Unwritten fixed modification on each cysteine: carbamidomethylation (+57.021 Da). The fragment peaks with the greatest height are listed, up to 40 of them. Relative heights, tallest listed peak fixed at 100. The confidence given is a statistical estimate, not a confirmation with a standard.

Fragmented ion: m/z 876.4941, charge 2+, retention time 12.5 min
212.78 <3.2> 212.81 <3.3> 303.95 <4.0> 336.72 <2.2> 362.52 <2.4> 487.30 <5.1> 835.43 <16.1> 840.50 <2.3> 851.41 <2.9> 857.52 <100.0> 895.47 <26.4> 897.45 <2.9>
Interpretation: unassigned

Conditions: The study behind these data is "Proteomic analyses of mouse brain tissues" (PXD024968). Source species: Mus musculus. The proteins were cleaved with trypsin. Which instrument and fragmentation? Q Exactive HF and HCD.